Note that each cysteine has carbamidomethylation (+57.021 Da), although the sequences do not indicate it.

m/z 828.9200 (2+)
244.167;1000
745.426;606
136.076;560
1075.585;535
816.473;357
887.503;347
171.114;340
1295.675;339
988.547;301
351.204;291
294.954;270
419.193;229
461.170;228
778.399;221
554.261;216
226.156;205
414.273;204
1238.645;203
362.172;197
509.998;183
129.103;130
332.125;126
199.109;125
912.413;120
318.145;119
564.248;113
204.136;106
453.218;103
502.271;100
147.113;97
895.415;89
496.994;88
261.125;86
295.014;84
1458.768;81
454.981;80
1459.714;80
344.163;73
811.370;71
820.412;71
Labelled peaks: 129.103: y1-H2O+; 136.076: imm. Y; 147.113: y1+; 171.114: a2+; 199.109: b2+; 226.156: y2-H2O+; 244.167: y2+; 261.125: int. PY; 318.145: int. PYG; 344.163: b3-H2O+; 362.172: b3+; 414.273: y4+; 419.193: b4+; 502.271: int. PAYGL; 564.248: b5-H2O+; 745.426: y7+; 778.399: y15++; 816.473: y8+; 820.412: parent-NH3++; 887.503: y9+; 912.413: b9+; 988.547: y10+; 1075.585: y11+; 1238.645: y12+; 1295.675: y13+
Sequence: TPYGYSTAAPAYGLPK
Confidence in the match: 99%
Calculated monoisotopic mass: 1655.8195 Da
Organism: Homo sapiens

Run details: The origin of the sample is Homo sapiens. Fragmentation type: HCD.